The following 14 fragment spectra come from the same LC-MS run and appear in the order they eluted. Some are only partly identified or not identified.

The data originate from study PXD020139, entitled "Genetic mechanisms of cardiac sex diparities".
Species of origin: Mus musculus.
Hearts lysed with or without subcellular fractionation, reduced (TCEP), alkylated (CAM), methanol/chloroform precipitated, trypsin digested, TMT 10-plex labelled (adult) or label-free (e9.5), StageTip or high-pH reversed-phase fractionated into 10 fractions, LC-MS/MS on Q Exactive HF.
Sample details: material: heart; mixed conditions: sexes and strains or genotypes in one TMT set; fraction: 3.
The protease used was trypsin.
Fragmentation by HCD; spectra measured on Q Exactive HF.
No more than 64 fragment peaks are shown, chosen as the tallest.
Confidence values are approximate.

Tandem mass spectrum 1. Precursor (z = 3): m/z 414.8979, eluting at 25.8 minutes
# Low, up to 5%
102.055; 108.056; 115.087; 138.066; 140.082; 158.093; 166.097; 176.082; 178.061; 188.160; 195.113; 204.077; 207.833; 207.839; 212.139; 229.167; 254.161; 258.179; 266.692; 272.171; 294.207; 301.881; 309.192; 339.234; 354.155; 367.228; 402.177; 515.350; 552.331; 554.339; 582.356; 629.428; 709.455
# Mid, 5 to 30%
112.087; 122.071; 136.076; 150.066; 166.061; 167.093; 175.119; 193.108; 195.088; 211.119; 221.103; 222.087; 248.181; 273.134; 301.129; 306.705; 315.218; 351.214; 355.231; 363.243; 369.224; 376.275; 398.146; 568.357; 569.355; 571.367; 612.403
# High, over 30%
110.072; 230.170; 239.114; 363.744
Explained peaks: 376.275 y1 +K[+229.1629] | 266.692 y2^2 +R | 629.428 y3 +P | 315.218 y3^2 | 363.744 y4^2 +P | 239.114 b2 +TH | 402.177 b3 +Y | 515.350 y2-17 | 258.179 y2-17^2 | 612.403 y3-17 | 306.705 y3-17^2 | 709.455 y4-17 | 355.231 y4-17^2 | 221.103 b2-18 | 211.119 a2 | 195.113 internal PP | 254.161 internal PR | 273.134 internal HY-28 | 301.129 internal HY | 351.214 internal PPR | 110.072 immonium H | 112.087 immonium R-17 | 136.076 immonium Y | 230.170 intact tag
Potential peptides:
- THYDPPRK[+229.1629] (99%)
PTMs: a TMT 6/10/11-plex tag on K8; Backbone bonds with an ion: 6 of 7

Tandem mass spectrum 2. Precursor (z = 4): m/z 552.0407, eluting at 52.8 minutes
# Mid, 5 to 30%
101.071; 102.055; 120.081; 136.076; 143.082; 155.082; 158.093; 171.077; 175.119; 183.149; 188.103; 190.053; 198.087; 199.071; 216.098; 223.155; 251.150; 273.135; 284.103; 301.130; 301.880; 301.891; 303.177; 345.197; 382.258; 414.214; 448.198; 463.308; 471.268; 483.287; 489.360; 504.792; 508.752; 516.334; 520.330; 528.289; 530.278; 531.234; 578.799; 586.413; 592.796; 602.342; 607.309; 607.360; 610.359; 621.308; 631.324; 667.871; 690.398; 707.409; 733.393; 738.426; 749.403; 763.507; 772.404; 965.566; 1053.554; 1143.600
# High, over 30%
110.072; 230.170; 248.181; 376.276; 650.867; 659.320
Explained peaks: 175.119 y1 +R | 303.177 y3 +GA | 471.268 y5 +PA | 528.289 y6 +G | 738.426 y8 +PI | 508.752 b8^2 | 592.796 b10^2 +PA | 621.308 b11^2 +G | 158.093 y1-17 | 102.055 immonium E | 230.170 intact tag
Potential peptides:
- [+229.1629]-NGDRGETGPAGPAGPIGPAGAR isolated at M+1 (90%)
PTMs: a TMT 6/10/11-plex tag on the N-terminus; Backbone bonds with an ion: 8 of 21; Species: Mus musculus

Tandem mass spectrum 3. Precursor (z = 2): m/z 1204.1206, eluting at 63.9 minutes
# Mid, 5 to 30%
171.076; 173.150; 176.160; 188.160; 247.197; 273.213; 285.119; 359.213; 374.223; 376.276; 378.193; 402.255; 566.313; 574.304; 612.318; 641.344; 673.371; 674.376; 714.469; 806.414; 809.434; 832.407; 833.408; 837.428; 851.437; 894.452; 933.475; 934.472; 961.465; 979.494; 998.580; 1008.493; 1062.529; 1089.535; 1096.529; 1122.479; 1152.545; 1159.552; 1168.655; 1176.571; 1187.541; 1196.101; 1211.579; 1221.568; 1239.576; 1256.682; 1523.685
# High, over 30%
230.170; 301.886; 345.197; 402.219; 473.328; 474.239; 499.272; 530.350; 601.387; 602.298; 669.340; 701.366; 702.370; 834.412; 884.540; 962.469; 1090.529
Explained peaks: 376.276 y1 +K[+229.1629] | 473.328 y2 +P | 530.350 y3 +G | 601.387 y4 +A | 714.469 y5 +I | 884.540 y7 +P[+15.9949]G | 998.580 y8 +N | 1168.655 y10 +P[+15.9949]G | 345.197 b1 +[+229.1629]-D | 402.219 b2 +G | 499.272 b3 +P | 612.318 b4 +P[+15.9949] | 669.340 b5 +G | 837.428 b7 +PA | 894.452 b8 +G | 1008.493 b9 +N | 1152.545 b11 +SG | 1239.576 b12 +S | 1523.685 b15 +P[+15.9949]GN | 1221.568 b12-18 | 374.223 a2 | 641.344 a5 | 809.434 a7 | 1211.579 a12 | 171.076 internal P[+15.9949]G | 285.119 internal P[+15.9949]GN | 230.170 intact tag
Potential peptides:
- [+229.1629]-DGPP[+15.9949]GPAGNSGSP[+15.9949]GNP[+15.9949]GIAGPK[+229.1629] (75%)
- anything else (25%)

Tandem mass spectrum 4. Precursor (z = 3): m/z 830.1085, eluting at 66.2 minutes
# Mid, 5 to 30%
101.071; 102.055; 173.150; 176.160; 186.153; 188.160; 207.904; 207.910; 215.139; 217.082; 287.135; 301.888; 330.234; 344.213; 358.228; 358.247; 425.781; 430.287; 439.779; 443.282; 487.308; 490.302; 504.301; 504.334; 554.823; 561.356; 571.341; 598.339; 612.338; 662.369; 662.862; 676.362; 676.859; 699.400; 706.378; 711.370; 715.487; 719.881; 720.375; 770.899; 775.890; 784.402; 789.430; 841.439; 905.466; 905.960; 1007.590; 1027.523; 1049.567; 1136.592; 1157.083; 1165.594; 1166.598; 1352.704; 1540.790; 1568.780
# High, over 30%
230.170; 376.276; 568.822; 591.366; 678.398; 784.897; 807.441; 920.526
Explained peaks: 376.276 y1 +K[+229.1629] | 504.334 y2 +Q | 591.366 y3 +S | 678.398 y4 +S | 807.441 y5 +E | 920.526 y6 +L | 1049.567 y7 +E | 1136.592 y8 +S | 358.228 b1 +[+229.1629]-Q | 715.487 b2 +K[+229.1629] | 358.247 b2^2 | 439.779 b3^2 +Y | 1007.590 b4 +E | 504.301 b4^2 | 568.822 b5^2 +E | 612.338 b6^2 +S | 1352.704 b7 +Q[+0.9840] | 676.859 b7^2 | 720.375 b8^2 +S | 1568.780 b9 +E | 784.897 b9^2 | 841.439 b10^2 +L | 905.960 b11^2 +E | 487.308 y2-17 | 789.430 y5-18 | 711.370 b8-18^2 | 775.890 b9-18^2 | 330.234 a1 | 1540.790 a9 | 217.082 internal ES | 101.071 immonium Q | 102.055 immonium E | 230.170 intact tag
Potential peptides:
- [+229.1629]-QK[+229.1629]YEESQ[+0.9840]SELESSQK[+229.1629] (99%)
PTMs: a TMT 6/10/11-plex tag on the N-terminus, a TMT 6/10/11-plex tag on K2, deamidation on Q7 and a TMT 6/10/11-plex tag on K15; Backbone bonds with an ion: 14 of 14

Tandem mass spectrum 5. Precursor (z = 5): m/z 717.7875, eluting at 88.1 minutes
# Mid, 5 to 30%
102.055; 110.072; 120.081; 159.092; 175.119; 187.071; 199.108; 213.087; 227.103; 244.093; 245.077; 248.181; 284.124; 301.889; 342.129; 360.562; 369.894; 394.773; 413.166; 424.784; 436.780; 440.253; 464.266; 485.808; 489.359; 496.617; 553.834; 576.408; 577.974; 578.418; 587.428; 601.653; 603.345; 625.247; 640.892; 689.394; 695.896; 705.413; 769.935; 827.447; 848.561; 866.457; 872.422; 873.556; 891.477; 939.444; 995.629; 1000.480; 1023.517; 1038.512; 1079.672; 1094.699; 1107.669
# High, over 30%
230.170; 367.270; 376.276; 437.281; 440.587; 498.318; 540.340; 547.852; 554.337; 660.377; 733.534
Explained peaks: 376.276 y1 +K[+229.1629] | 733.534 y2 +K[+229.1629] | 367.270 y2^2 | 848.561 y3 +D | 424.784 y3^2 | 995.629 y4 +F | 498.318 y4^2 | 1094.699 y5 +V | 547.852 y5^2 | 640.892 y6^2 +W | 705.413 y7^2 +E | 769.935 y8^2 +E | 827.447 y9^2 +D | 891.477 y11^2 +GA | 587.428 b1 +[+229.1629]-K[+229.1629] | 873.556 b5 | 437.281 b5^2 | 485.808 b6^2 +P | 1107.669 b7 +H | 554.337 b7^2 | 369.894 b7^3 | 660.377 b9^2 +PD | 440.587 b9^3 | 695.896 b10^2 +A | 464.266 b10^3 | 496.617 b11^3 +P | 866.457 b13^2 +ED | 577.974 b13^3 | 601.653 b14^3 +A | 1023.517 b17^2 +GAD | 1079.672 a7 | 187.071 internal DA | 199.108 internal PE-28 | 213.087 internal PD | 227.103 internal PE | 244.093 internal DAG | 245.077 internal ED | 284.124 internal PDA | 342.129 internal PED | 413.166 internal DAPE | 625.247 internal PDAPED | 102.055 immonium E | 110.072 immonium H | 120.081 immonium F | 159.092 immonium W | 230.170 intact tag
Potential peptides:
- [+229.1629]-K[+229.1629]ASAGPHPDAPEDAGADEEWVFDK[+229.1629]K[+229.1629] isolated at M+1 (99%)
PTMs: a TMT 6/10/11-plex tag on the N-terminus, a TMT 6/10/11-plex tag on K1, a TMT 6/10/11-plex tag on K24 and a TMT 6/10/11-plex tag on K25; Backbone bonds with an ion: 18 of 24; Species: Mus musculus

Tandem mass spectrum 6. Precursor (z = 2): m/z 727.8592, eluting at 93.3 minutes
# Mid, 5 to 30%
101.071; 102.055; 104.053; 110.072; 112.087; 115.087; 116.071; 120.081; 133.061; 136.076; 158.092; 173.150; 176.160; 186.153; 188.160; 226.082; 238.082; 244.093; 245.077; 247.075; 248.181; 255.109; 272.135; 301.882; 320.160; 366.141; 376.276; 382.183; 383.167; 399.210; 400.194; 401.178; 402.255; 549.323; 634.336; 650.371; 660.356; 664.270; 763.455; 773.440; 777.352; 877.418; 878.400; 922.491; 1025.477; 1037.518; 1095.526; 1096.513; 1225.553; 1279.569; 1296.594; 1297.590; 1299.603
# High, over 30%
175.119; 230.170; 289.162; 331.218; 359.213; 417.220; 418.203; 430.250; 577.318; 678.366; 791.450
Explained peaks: 175.119 y1 +R | 289.162 y2 +N | 418.203 y3 +Q[+0.9840] | 664.270 y5 +MD | 777.352 y6 +I | 878.400 y7 +T | 1025.477 y8 +F | 1096.513 y9 +A | 359.213 b1 +[+229.1629]-E | 430.250 b2 +A | 577.318 b3 +F | 678.366 b4 +T | 791.450 b5 +I | 922.491 b6 +M | 1037.518 b7 +D | 158.092 y1-17 | 272.135 y2-17 | 400.194 y3-18 | 401.178 y3-17 | 660.356 b4-18 | 773.440 b5-18 | 331.218 a1 | 402.255 a2 | 549.323 a3 | 650.371 a4 | 763.455 a5 | 244.093 internal Q[+0.9840]N | 245.077 internal DQ[+0.9840] | 247.075 internal MD | 320.160 internal AFT | 102.055 immonium E | 104.053 immonium M | 112.087 immonium R-17 | 120.081 immonium F | 230.170 intact tag
Potential peptides:
- [+229.1629]-EAFTIMDQ[+0.9840]NR (90%)
- [+229.1629]-EAFTIMDQN[+0.9840]R (5%)
The peaks do not settle the modification site.
PTMs: a TMT 6/10/11-plex tag on the N-terminus and deamidation on Q8; Backbone bonds with an ion: 9 of 9

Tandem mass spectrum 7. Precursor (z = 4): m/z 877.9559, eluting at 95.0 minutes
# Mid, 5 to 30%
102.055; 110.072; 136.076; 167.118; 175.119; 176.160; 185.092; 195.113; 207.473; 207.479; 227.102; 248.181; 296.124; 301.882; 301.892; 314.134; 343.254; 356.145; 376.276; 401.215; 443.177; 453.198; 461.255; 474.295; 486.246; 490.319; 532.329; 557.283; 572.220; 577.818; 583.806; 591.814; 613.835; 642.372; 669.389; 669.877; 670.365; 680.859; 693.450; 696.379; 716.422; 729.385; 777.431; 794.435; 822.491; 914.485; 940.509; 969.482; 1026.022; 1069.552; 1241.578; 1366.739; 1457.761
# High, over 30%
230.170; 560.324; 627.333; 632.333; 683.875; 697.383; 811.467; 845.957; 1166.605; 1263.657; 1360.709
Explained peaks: 175.119 y1 +R | 401.215 y3 +PE | 811.467 y7 | 940.509 y8 +E | 1069.552 y9 +E | 1166.605 y10 +P | 583.806 y10^2 | 1263.657 y11 +P | 632.333 y11^2 | 1360.709 y12 +P | 680.859 y12^2 | 1457.761 y13 +P | 729.385 y13^2 | 461.255 b3 +[+229.1629]-GSS | 560.324 b4 +V | 697.383 b5 +H | 794.435 b6 +P | 591.814 b10^2 | 627.333 b11^2 +A | 1366.739 b12 +I | 683.875 b12^2 | 969.482 b17^2 | 1026.022 b18^2 +L | 532.329 a4 | 669.389 a5 | 167.118 internal PP-28 | 185.092 internal PS | 195.113 internal PP | 227.102 internal PE | 296.124 internal PSE-18 | 314.134 internal PSE | 356.145 internal PEE | 443.177 internal PSEE | 453.198 internal PPEE | 486.246 internal PPPGH | 557.283 internal PPPGHA | 572.220 internal PSEEE | 102.055 immonium E | 110.072 immonium H | 230.170 intact tag
Potential peptides:
- [+229.1629]-GSSVHPPPGHAIPSEEELPPPPEEPVTLPER isolated at M+1 (99%)
PTMs: a TMT 6/10/11-plex tag on the N-terminus; Backbone bonds with an ion: 17 of 30; Species: Mus musculus

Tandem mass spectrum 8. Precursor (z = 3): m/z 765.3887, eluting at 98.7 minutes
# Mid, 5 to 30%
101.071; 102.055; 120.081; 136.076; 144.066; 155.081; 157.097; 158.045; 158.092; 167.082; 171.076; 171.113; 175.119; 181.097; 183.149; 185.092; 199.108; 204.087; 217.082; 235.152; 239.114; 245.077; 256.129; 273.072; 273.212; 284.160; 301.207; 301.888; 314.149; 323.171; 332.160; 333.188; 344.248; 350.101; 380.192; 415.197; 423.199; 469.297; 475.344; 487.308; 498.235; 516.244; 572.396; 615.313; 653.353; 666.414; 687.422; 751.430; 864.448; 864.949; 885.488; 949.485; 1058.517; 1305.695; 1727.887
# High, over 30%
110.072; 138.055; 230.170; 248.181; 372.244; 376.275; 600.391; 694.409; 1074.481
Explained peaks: 175.119 y1 +R | 333.188 y3 +SA | 1074.481 y10 | 487.308 b3 +[+229.1629]-LSG | 600.391 b4 +I | 687.422 b5 +S | 949.485 b7 +M[+15.9949]D | 158.092 y1-17 | 469.297 b3-18 | 885.488 b7-64 | 572.396 a4 | 101.071 immonium Q | 102.055 immonium E | 230.170 intact tag
Potential peptides:
- [+229.1629]-LSGISM[+15.9949]DVAVPENTGQDSAR isolated at M+2 (75%)
- anything else (25%)

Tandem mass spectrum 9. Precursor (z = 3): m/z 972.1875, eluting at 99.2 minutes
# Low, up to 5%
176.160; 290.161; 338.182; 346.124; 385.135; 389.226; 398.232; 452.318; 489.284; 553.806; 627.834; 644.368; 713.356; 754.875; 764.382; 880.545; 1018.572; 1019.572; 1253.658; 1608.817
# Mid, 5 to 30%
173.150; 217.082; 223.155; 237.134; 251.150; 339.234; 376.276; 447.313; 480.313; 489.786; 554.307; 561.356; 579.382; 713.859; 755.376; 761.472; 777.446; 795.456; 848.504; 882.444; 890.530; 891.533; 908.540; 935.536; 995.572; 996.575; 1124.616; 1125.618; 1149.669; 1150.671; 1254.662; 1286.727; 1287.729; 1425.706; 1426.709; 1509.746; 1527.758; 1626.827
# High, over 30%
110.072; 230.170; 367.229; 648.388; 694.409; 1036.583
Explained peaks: 376.276 y1 +K[+229.1629] | 447.313 y2 +A | 561.356 y3 +N | 648.388 y4 +S | 761.472 y5 +I | 848.504 y6 +S | 935.536 y7 +S | 1036.583 y8 +T | 1149.669 y9 +L | 1286.727 y10 +H | 367.229 b1 +[+229.1629]-H | 480.313 b2 +L | 579.382 b3 +V | 694.409 b4 +D | 795.456 b5 +T | 398.232 b5^2 | 908.540 b6 +I | 995.572 b7 +S | 1124.616 b8 +E | 1253.658 b9 +E | 1425.706 b11 +GD | 713.356 b11^2 | 1018.572 y8-18 | 777.446 b5-18 | 389.226 b5-18^2 | 890.530 b6-18 | 489.284 b7-18^2 | 553.806 b8-18^2 | 754.875 b12-18^2 | 339.234 a1 | 452.318 a2 | 880.545 a6 | 217.082 internal DT | 223.155 internal HL-28 | 237.134 internal VH | 251.150 internal HL | 338.182 internal TVH | 346.124 internal SEE | 110.072 immonium H | 230.170 intact tag | 489.786 b7-18^2 isotope | 554.307 b8-18^2 isotope | 713.859 b11^2 isotope | 755.376 b12-18^2 isotope | 891.533 b6-18 isotope | 996.575 b7 isotope | 1019.572 y8-18 isotope | 1125.618 b8 isotope | 1150.671 y9 isotope | 1254.662 b9 isotope | 1287.729 y10 isotope | 1426.709 b11 isotope
Potential peptides:
- [+229.1629]-HLVDTISEEGDTVHLTSSISNAK[+229.1629] isolated at M+3 (99%)
PTMs: a TMT 6/10/11-plex tag on the N-terminus and a TMT 6/10/11-plex tag on K23; Backbone bonds with an ion: 20 of 22; Species: Mus musculus

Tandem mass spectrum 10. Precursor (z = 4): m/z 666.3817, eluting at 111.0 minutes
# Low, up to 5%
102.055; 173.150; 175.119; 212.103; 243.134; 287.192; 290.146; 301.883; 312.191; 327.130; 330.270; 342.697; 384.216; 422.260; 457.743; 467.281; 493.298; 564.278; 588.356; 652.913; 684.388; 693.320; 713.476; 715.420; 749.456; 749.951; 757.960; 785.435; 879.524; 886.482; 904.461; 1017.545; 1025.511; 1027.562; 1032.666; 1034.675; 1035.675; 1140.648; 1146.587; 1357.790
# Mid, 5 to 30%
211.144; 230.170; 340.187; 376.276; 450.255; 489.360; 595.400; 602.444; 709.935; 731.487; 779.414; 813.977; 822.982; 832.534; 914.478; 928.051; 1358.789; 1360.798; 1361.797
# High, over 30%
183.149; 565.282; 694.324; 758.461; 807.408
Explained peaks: 376.276 y1 +K[+229.1629] | 489.360 y2 +L | 602.444 y3 +I | 731.487 y4 +E | 832.534 y5 +T | 595.400 y6^2 +K[+229.1629] | 652.913 y7^2 +D | 709.935 y8^2 +N | 758.461 y9^2 +P | 822.982 y10^2 +E | 879.524 y11^2 +L | 928.051 y12^2 +P | 287.192 b1 +[+229.1629]-G | 450.255 b2 +Y | 565.282 b3 +D | 694.324 b4 +E | 807.408 b5 +I | 904.461 b6 +P | 1017.545 b7 +L | 1146.587 b8 +E | 713.476 y4-18 | 749.456 y9-18^2 | 749.951 y9-17^2 | 813.977 y10-18^2 | 422.260 a2 | 779.414 a5 | 183.149 internal IP-28 | 211.144 internal IP | 212.103 internal PN | 243.134 internal EI | 327.130 internal PND | 340.187 internal EIP | 588.356 internal K[+229.1629]TE | 684.388 internal PNDK[+229.1629] | 785.435 internal PNDK[+229.1629]T | 914.478 internal PNDK[+229.1629]TE | 102.055 immonium E | 230.170 intact tag
Potential peptides:
- [+229.1629]-GYDEIPLEPNDK[+229.1629]TEILK[+229.1629] isolated at M+1 (99%)
PTMs: a TMT 6/10/11-plex tag on the N-terminus, a TMT 6/10/11-plex tag on K12 and a TMT 6/10/11-plex tag on K17; Backbone bonds with an ion: 16 of 16; Species: Mus musculus

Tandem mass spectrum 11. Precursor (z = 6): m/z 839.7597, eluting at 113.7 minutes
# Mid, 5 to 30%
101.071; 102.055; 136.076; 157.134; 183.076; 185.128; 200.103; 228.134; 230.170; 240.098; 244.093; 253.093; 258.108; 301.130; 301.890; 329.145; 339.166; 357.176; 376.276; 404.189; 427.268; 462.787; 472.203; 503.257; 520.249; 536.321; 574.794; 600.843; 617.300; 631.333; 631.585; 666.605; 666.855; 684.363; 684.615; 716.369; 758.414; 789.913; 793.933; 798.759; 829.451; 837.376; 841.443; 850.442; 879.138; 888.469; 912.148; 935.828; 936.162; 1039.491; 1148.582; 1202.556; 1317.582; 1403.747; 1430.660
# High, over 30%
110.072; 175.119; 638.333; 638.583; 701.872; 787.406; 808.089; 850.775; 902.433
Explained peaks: 175.119 y1 +R | 404.189 y3 +ND | 503.257 y4 +V | 617.300 y5 +N | 716.369 y6 +V | 787.406 y7 +A | 902.433 y8 +D | 1039.491 y9 +H | 520.249 y9^2 | 1202.556 y10 +Y | 1317.582 y11 +D | 1430.660 y12 +L | 837.376 y14^2 +NE | 427.268 b3^2 +[+229.1629]-K[+229.1629]HE | 462.787 b4^2 +A | 536.321 b5^2 +F | 600.843 b6^2 +E | 701.872 b8^2 +SD | 758.414 b9^2 +L | 793.933 b10^2 +A | 829.451 b11^2 +A | 808.089 b17^3 | 850.775 b18^3 +Q | 888.469 b19^3 +I | 912.148 b20^3 +A | 935.828 b21^3 +A | 157.134 internal LA-28 | 185.128 internal LA | 200.103 internal AQ | 228.134 internal LN | 240.098 internal EQ-18 | 244.093 internal QD | 253.093 internal HD | 258.108 internal EQ | 301.130 internal YH | 329.145 internal AQE | 339.166 internal VEQ-18 | 357.176 internal VEQ | 472.203 internal NELD | 101.071 immonium Q | 102.055 immonium E | 110.072 immonium H | 136.076 immonium Y | 230.170 intact tag | 936.162 b21^3 isotope
Potential peptides:
- [+229.1629]-K[+229.1629]HEAFESDLAAHQDRVEQIAAIAQELNELDYHDAVNVNDR isolated at M+1 (70%)
- [+229.1629]-K[+229.1629]HEAFESDLAAHQ[+0.9840]DRVEQIAAIAQELNELDYHDAVNVNDR (10%)
- [+229.1629]-K[+229.1629]HEAFESDLAAHQDRVEQ[+0.9840]IAAIAQELNELDYHDAVNVNDR (10%)
The 1 Da shift has two readings: isotope or deamidation.
Species: Mus musculus

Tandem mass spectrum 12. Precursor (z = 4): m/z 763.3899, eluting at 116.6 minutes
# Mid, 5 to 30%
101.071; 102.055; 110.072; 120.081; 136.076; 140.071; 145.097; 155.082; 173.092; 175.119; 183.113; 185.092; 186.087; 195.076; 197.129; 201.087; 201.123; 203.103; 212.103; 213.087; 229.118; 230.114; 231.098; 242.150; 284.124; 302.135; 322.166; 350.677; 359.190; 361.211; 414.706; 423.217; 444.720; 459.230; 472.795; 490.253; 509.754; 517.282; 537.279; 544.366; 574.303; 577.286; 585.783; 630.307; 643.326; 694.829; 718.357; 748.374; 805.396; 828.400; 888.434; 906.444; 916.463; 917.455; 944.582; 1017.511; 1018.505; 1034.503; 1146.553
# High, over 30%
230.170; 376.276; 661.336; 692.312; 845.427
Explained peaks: 175.119 y1 +R | 537.279 y4 +FSQ | 748.374 y6 +PN | 845.427 y7 +P | 423.217 y7^2 | 916.463 y8 +A | 1017.511 y9 +T | 1146.553 y10 +E | 517.282 b3 +[+229.1629]-ATN[+0.9840] | 574.303 b4 +G | 661.336 b5 +S | 718.357 b6 +G | 917.455 b8 +QA | 1018.505 b9 +T | 414.706 y7-17^2 | 643.326 b5-18 | 828.400 b7-18 | 284.124 internal TAE-18 | 302.135 internal TAE | 101.071 immonium Q | 102.055 immonium E | 120.081 immonium F | 230.170 intact tag
Potential peptides:
- [+229.1629]-ATN[+0.9840]GSGQATSTAELLVTAETAPPNFSQR isolated at M+1 (90%)
PTMs: a TMT 6/10/11-plex tag on the N-terminus and deamidation on N3; Backbone bonds with an ion: 13 of 27; Species: Mus musculus

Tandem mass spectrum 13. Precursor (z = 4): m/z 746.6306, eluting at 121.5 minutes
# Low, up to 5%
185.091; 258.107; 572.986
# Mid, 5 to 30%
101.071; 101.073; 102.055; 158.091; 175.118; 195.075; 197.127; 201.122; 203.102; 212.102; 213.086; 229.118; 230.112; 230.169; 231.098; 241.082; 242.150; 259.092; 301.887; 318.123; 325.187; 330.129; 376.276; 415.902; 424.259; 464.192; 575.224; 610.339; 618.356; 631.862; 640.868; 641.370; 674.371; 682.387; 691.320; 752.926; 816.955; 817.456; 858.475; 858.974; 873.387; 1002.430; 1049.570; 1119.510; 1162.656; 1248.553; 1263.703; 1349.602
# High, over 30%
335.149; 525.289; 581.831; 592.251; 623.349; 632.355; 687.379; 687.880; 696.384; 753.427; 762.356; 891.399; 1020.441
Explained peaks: 175.118 y1 +R | 335.149 y2 +C[+57.0215] | 464.192 y3 +E | 592.251 y4 +Q | 691.320 y5 +V | 762.356 y6 +A | 891.399 y7 +E | 1020.441 y8 +E | 1119.510 y9 +V | 1248.553 y10 +E | 1349.602 y11 +T | 424.259 b3^2 +[+229.1629]-K[+229.1629]ME | 1049.570 b5 +SD | 525.289 b5^2 | 1162.656 b6 +L | 581.831 b6^2 | 1263.703 b7 +T | 632.355 b7^2 | 696.384 b8^2 +Q | 752.926 b9^2 +L | 816.955 b10^2 +Q | 158.091 y1-17 | 318.123 y2-17 | 575.224 y4-17 | 873.387 y7-18 | 1002.430 y8-18 | 623.349 b7-18^2 | 687.379 b8-18^2 | 858.475 b11-18^2 | 858.974 b11-17^2 | 201.122 internal DL-28 | 203.102 internal TE-28 | 212.102 internal TQ-18 | 213.086 internal TE-18 | 229.118 internal DL | 230.112 internal TQ | 231.098 internal TE | 241.082 internal EE-18 | 242.150 internal QL | 258.107 internal QE | 259.092 internal EE | 330.129 internal EEA | 101.071 immonium Q | 102.055 immonium E | 230.169 intact tag | 687.880 b8-18^2 isotope | 753.427 b9^2 isotope | 817.456 b10^2 isotope
Potential peptides:
- [+229.1629]-K[+229.1629]MESDLTQLQTEVEEAVQEC[+57.0215]R isolated at M+2 (99%)
PTMs: a TMT 6/10/11-plex tag on the N-terminus, a TMT 6/10/11-plex tag on K1 and carbamidomethylation on C20; Backbone bonds with an ion: 17 of 20; Species: Mus musculus

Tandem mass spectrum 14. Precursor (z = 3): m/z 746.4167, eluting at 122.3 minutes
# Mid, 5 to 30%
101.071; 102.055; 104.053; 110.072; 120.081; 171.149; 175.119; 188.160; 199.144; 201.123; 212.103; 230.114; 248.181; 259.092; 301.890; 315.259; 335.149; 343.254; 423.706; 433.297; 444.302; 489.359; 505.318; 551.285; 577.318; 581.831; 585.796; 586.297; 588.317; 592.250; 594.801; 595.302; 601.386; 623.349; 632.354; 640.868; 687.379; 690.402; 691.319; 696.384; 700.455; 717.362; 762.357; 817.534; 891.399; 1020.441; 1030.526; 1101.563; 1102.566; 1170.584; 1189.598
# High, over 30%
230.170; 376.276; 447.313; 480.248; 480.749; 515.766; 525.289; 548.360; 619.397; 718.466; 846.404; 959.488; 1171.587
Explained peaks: 376.276 y1 +K[+229.1629] | 447.313 y2 +A | 548.360 y3 +T | 619.397 y4 +A | 718.466 y5 +V | 817.534 y6 +V | 588.317 b3 +[+229.1629]-QET | 717.362 b4 +E | 846.404 b5 +E | 959.488 b6 +I | 1030.526 b7 +A | 1101.563 b8 +A | 601.386 y4-18 | 700.455 y5-18 | 1170.584 b9-18 | 171.149 internal VV-28 | 199.144 internal VV | 212.103 internal AAS-18 | 230.114 internal AAS | 259.092 internal EE | 101.071 immonium Q | 102.055 immonium E | 104.053 immonium M | 230.170 intact tag | 1102.566 b8 isotope | 1171.587 b9-18 isotope
Potential peptides:
- [+229.1629]-QETEEIAASMVVVATAK[+229.1629] isolated at M+2 (99%)
PTMs: a TMT 6/10/11-plex tag on the N-terminus and a TMT 6/10/11-plex tag on K17; Backbone bonds with an ion: 12 of 16; Species: Mus musculus